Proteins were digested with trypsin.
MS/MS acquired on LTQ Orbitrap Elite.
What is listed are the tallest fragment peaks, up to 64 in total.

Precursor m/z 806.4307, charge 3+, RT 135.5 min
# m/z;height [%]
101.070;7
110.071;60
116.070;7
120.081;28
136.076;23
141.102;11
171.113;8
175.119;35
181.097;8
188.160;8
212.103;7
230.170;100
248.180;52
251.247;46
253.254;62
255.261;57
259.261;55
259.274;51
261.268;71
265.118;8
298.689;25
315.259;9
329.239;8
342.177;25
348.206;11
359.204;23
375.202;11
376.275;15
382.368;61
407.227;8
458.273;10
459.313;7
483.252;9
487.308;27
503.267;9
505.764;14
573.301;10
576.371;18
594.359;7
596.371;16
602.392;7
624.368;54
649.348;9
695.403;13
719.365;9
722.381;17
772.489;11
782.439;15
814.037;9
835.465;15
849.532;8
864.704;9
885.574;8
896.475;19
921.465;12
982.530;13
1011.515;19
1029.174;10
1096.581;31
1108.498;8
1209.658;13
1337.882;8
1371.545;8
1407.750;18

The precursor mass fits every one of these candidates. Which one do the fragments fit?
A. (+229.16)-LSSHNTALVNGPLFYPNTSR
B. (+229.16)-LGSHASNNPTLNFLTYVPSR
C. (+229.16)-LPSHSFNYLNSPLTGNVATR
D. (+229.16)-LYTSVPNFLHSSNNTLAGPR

Choice B, (+229.16)-LGSHASNNPTLNFLTYVPSR.

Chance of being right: 99%
Peak labels: 110.07 [imm H], 120.08 [imm F], 136.08 [imm Y], 175.12 [y(1)+], 230.17 [cleaved tag], 315.26 [a(1)+], 342.18 [y(3)-NH3+], 348.21 [b(5)++], 359.20 [y(3)+], 375.20 [internal LNF], 458.27 [y(4)+], 459.31 [a(3)+], 483.25 [y(8)-NH3++], 487.31 [b(3)+], 505.76 [b(8)++], 573.30 [internal PTLNF], 596.37 [a(4)+], 624.37 [b(4)+], 695.40 [b(5)+], 722.38 [y(6)+], 782.44 [b(6)+], 835.47 [y(7)+], 896.48 [b(7)+], 982.53 [y(8)+], 1096.58 [y(9)+], 1209.66 [y(10)+], 1407.75 [y(12)+]